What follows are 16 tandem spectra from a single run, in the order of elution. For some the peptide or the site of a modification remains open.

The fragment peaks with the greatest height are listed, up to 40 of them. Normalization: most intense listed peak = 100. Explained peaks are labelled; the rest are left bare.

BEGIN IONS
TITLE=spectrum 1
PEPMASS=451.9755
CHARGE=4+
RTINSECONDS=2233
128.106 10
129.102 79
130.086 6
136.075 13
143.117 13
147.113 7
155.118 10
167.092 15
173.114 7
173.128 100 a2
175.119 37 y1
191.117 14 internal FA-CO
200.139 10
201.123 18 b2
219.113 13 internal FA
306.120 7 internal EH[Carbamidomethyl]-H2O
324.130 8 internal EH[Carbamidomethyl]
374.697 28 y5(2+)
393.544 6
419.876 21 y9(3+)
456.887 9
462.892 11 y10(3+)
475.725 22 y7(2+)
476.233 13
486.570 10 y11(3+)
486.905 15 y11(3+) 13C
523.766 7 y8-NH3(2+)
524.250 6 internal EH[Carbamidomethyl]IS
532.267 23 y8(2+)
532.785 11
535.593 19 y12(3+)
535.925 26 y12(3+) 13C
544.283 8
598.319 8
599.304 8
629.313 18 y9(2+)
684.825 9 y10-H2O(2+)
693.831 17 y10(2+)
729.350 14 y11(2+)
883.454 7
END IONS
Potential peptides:
- TVFAEH[Carbamidomethyl]ISDEC[Carbamidomethyl]KRR | 70%
- TVFAE[Carbamidomethyl]HISDEC[Carbamidomethyl]KRR | 5%
Neutral mass: 1803.873 Da

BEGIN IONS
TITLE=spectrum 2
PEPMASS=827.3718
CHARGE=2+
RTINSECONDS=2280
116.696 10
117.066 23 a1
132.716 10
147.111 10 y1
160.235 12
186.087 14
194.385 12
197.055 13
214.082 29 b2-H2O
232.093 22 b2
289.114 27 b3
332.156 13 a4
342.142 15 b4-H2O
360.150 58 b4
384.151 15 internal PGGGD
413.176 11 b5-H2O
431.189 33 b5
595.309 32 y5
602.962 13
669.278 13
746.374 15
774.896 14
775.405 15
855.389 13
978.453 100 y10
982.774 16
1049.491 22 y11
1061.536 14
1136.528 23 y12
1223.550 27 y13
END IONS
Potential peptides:
- [Carbamidomethyl]-SSGAASSAPGGGDGVEYK | 70%
Neutral mass: 1652.729 Da

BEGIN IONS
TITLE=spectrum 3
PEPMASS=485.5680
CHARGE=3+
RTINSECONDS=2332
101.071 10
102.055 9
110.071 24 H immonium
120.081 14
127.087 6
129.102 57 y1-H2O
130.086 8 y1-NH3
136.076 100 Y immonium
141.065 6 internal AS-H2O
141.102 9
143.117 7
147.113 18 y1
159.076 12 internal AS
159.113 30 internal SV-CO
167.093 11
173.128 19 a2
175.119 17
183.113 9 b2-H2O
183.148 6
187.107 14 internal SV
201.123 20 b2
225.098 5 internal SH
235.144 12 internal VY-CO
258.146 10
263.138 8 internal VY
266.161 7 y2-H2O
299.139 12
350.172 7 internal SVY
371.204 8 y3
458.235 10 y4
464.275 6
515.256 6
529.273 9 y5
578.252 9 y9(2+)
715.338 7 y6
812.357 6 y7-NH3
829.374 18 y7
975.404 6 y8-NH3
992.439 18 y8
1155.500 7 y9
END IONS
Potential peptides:
- ISVYYNE[Carbamidomethyl]ASSHK | 90%
Error: -1.1 ppm
Neutral mass: 1453.682 Da

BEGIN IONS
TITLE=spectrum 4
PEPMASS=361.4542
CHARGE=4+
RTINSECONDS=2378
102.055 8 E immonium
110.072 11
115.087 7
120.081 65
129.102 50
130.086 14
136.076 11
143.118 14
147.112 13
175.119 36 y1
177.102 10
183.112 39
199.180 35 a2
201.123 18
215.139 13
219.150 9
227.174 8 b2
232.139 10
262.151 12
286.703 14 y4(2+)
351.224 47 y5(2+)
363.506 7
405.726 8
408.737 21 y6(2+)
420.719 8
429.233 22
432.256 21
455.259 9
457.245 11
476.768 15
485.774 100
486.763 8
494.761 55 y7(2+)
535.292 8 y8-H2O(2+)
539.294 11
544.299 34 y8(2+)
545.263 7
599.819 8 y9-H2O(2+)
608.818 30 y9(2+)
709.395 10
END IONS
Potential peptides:
- LIEVD[Carbamidomethyl]DERKLR | 70%
Neutral mass: 1441.788 Da

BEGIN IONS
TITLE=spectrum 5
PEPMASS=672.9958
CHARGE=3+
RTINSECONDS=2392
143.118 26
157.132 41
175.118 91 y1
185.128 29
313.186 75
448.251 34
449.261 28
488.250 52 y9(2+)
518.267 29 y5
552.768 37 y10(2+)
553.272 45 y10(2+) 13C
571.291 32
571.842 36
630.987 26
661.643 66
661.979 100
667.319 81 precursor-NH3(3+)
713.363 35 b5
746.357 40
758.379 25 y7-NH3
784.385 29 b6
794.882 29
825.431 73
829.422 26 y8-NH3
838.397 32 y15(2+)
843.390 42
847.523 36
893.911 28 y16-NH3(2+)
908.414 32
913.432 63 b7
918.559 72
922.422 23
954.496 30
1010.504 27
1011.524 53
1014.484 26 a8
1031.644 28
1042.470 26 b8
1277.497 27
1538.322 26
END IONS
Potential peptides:
- [Carbamidomethyl]-RQLEEAEEEATRANASR | 20%
- RQLE[Carbamidomethyl]EAEEEATRANASR | 5%
- RQLEE[Carbamidomethyl]AEEEATRANASR | 5%
Neutral mass: 2015.966 Da

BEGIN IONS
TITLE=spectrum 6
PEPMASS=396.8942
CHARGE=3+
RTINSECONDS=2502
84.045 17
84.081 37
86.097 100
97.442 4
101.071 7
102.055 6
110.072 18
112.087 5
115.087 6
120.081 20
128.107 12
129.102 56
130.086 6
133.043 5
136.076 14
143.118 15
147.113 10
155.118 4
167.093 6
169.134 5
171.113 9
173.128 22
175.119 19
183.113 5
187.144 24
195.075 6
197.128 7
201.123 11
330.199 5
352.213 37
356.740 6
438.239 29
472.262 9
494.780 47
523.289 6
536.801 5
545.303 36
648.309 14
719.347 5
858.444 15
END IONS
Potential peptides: unassigned
Neutral mass: 1187.661 Da

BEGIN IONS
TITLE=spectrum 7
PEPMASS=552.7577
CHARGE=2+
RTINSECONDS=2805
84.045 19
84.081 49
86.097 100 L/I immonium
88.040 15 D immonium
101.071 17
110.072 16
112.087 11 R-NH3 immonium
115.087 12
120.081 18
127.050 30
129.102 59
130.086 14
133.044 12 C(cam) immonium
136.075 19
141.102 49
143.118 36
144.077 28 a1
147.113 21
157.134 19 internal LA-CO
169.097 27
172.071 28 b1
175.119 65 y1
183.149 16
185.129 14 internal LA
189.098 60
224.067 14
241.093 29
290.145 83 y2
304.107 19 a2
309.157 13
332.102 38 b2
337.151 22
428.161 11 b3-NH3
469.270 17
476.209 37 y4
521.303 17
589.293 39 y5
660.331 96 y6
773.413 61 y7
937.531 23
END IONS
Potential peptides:
- [Carbamidomethyl]-NC[Carbamidomethyl]LALADDR | 90%
Error: -1.9 ppm
Neutral mass: 1103.501 Da

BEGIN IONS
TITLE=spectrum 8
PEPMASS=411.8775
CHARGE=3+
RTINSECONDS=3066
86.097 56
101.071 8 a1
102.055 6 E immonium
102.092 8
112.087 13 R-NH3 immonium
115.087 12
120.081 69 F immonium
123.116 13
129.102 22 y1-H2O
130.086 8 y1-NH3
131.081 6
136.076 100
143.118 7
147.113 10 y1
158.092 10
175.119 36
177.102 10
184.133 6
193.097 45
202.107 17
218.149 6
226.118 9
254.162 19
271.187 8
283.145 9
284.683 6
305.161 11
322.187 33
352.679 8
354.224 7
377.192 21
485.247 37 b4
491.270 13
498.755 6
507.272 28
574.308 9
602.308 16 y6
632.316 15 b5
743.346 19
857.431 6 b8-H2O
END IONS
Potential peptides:
- [Carbamidomethyl]-AAREFGVSPDK | 25%
- AARE[Carbamidomethyl]FGVSPDK | 15%
- YGRVAGC[Carbamidomethyl]SVHK | 5%
Neutral mass: 1232.611 Da

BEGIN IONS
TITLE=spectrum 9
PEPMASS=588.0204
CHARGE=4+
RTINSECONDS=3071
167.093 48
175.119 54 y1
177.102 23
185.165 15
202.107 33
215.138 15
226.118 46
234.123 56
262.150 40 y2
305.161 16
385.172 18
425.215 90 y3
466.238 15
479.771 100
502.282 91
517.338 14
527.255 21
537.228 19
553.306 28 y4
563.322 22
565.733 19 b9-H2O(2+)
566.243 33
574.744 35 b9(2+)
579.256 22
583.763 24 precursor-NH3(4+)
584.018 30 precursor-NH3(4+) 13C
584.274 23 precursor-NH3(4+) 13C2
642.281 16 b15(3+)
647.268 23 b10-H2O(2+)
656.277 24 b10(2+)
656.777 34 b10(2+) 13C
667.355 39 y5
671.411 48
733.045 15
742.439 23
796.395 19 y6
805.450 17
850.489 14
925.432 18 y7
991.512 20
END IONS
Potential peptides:
- [Carbamidomethyl]-EDHGRGYFEYIEENKYSR | 30%
- EDH[Carbamidomethyl]GRGYFEYIEENKYSR | 15%
- EDHGRGYFE[Carbamidomethyl]YIEENKYSR | 10%
- E[Carbamidomethyl]DHGRGYFEYIEENKYSR | 10%
Neutral mass: 2348.052 Da

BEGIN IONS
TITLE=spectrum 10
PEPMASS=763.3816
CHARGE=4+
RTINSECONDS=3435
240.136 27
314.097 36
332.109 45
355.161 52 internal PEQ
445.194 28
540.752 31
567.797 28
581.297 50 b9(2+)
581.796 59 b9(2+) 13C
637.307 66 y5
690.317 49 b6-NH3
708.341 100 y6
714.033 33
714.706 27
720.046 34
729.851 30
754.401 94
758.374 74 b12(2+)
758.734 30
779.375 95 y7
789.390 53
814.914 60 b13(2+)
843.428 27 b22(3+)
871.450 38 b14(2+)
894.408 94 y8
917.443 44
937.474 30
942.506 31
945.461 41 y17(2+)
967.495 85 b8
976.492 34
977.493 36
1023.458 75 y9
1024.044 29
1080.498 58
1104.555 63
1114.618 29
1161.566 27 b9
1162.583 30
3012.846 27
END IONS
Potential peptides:
- TGTYRQLFH[Carbamidomethyl]PEQLITGKEDAANNYAR | 40%
Neutral mass: 3049.497 Da

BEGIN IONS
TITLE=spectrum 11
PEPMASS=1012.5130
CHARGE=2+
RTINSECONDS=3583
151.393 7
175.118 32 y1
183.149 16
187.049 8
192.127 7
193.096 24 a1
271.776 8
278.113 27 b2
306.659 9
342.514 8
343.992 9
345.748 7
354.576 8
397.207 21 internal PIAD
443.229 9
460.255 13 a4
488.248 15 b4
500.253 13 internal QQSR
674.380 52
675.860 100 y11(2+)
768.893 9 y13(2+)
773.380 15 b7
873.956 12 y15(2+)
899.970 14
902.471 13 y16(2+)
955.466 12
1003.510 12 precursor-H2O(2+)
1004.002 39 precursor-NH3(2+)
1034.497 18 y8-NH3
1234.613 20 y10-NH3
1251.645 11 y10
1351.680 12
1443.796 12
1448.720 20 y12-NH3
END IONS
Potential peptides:
- [Carbamidomethyl]-YGPIADVSIVYDQQSRR | 40%
Neutral mass: 2023.011 Da

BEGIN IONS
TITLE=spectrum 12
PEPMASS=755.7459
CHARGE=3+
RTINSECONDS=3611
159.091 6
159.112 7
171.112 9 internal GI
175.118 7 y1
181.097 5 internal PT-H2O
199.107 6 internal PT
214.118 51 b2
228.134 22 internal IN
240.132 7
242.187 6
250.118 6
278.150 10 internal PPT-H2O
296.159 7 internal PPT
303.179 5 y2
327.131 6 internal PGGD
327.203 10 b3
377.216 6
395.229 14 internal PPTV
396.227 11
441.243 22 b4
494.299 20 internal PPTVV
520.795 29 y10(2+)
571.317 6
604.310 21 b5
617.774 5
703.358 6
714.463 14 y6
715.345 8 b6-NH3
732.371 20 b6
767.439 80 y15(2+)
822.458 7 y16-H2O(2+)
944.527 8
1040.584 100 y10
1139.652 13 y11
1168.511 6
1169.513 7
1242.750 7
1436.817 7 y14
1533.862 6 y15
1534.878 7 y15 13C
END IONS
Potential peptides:
- [Carbamidomethyl]-VGINYQPPTVVPGGDLAKVQR | 70%
Neutral mass: 2264.216 Da

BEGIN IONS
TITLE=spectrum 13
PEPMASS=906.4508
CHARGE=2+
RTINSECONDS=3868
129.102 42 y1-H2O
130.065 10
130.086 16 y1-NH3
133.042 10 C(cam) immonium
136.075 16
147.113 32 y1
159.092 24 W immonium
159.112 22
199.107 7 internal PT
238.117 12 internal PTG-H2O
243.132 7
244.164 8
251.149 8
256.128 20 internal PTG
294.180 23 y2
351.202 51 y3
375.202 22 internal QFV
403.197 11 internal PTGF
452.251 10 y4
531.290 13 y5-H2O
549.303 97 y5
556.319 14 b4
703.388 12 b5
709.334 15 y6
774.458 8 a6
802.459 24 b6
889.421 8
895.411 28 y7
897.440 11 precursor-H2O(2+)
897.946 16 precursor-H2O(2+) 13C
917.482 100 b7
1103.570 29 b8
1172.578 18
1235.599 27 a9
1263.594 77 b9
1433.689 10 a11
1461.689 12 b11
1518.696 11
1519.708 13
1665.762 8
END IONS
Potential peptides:
- [Carbamidomethyl]-RTIQFVDWC[Carbamidomethyl]PTGFK | 50%
Neutral mass: 1810.887 Da

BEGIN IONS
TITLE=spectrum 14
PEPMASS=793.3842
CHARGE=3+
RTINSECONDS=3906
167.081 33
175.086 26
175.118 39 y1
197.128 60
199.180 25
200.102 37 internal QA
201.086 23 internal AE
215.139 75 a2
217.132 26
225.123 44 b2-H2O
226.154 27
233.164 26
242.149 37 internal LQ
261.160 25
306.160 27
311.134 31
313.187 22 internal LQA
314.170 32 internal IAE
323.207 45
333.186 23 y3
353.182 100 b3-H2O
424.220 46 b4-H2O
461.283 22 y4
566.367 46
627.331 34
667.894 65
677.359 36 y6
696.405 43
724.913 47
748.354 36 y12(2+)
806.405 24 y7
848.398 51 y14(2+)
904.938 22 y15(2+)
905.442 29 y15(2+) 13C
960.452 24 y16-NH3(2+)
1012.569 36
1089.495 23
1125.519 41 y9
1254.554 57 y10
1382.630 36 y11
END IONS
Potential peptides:
- ELQAQIAELQED[Carbamidomethyl]FESEKASR | 65%
- ELQAQIAELQEDFE[Carbamidomethyl]SEKASR | 5%
Neutral mass: 2377.131 Da

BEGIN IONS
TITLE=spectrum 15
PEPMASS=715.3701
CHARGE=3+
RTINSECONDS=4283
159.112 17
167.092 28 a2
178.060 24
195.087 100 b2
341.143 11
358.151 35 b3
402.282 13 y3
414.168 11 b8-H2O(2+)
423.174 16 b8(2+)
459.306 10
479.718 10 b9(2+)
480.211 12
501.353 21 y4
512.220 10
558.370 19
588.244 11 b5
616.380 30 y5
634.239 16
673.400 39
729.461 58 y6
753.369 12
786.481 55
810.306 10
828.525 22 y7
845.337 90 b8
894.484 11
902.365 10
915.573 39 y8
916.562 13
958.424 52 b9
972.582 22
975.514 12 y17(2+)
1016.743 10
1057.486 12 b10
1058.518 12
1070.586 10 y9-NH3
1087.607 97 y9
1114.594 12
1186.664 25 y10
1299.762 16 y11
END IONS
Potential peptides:
- GHYTEGAELVD[Carbamidomethyl]SVLDVVRK | 55%
- GHYTEGAELVDSVLD[Carbamidomethyl]VVRK | 15%
Neutral mass: 2143.088 Da

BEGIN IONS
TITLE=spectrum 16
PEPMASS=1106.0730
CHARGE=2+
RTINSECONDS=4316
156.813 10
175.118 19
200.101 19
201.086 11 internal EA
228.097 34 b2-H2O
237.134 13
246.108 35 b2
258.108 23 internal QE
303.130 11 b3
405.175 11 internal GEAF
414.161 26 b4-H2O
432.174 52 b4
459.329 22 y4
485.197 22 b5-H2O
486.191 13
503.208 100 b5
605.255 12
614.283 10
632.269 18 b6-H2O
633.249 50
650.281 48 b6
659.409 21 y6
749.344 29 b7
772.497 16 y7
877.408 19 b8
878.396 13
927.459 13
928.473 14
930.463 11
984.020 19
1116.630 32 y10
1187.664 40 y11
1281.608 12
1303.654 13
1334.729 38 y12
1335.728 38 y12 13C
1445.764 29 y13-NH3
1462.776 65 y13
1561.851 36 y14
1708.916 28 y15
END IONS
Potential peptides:
- [Carbamidomethyl]-STGEAFVQFASQEIAEKALK | 35%
- STGE[Carbamidomethyl]AFVQFASQEIAEKALK | 25%
Neutral mass: 2210.131 Da

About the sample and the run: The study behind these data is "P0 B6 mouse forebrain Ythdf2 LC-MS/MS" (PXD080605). Source organism: Mus musculus. The study identifies proteins that interact with the m6A reader Ythdf2 in newborn (P0) mouse forebrain, and asks how m6A loss changes these interactions. Forebrain lysates from Mettl14 Nestin-Cre conditional knockout and wild-type mice were immunoprecipitated with an anti-Ythdf2 antibody or with control IgG, and the bound proteins were analysed by LC-MS/MS. Forebrain lysate co-immunoprecipitated with Ythdf2 antibody or IgG on Protein A/G Dynabeads; SDS-PAGE, in-gel reduction, alkylation and trypsin/Lys-C digestion; C18 cleanup; nanoLC (PepMap C18, 50 cm) on a Q Exactive Plus. The sample: strain: C57BL/6; material: forebrain; time: postnatal day 0; genotype: Mettl14 conditional knockout (Nestin-Cre); treatment: Ythdf2 antibody pull-down; extract: co-immunoprecipitation, in-gel digest. Proteolysis: trypsin. For these measurements the instrument was Q Exactive Plus and fragmentation was done by HCD.